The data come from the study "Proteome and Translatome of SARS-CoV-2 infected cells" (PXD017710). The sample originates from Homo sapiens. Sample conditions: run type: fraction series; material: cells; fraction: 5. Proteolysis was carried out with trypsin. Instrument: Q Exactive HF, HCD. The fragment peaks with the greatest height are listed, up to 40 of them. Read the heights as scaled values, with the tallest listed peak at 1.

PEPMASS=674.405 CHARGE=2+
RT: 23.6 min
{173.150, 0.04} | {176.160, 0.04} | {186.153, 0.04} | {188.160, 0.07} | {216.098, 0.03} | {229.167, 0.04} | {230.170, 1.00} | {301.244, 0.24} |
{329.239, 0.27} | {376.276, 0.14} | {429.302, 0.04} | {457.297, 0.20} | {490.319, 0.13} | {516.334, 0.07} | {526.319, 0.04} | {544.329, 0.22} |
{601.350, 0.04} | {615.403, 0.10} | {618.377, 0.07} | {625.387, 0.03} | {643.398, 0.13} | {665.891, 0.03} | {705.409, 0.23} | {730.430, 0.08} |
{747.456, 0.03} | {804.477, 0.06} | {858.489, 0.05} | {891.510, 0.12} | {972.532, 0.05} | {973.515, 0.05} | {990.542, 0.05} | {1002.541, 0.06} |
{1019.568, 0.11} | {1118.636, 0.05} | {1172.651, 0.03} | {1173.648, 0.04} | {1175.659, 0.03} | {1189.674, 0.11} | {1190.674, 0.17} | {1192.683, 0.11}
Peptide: (+229.16)-VQSVSQNK(+229.16)
How sure: 0.99
Modified residues: a TMT 6/10/11-plex tag on the N-terminus and a TMT 6/10/11-plex tag on K8
Molecular formula: C52[13C]8H104N14[15N]2O18
Matched intensity: 79%
Protein match: U3 small nucleolar RNA-associated protein NOL7 (NOL7, Q9UMY1)
Organism: Homo sapiens
Neutral mass: 1346.795 Da
Stretches of unproven order: none
What each peak is: 376.276 [y1] | 490.319 [y2] | 618.377 [y3] | 705.409 [y4] | 804.477 [y5] | 891.510 [y6] | 1019.568 [y7] | 329.239 [b1] | 457.297 [b2] | 544.329 [b3] | 643.398 [b4] | 730.430 [b5] | 858.489 [b6] | 972.532 [b7] | 601.350 [y3-17] | 1002.541 [y7-17] | 526.319 [b3-18] | 625.387 [b4-18] | 301.244 [a1] | 429.302 [a2] | 516.334 [a3] | 615.403 [a4] | 665.891 [p-17^2+] | 216.098 [internal-QS] | 230.170 [whole tag]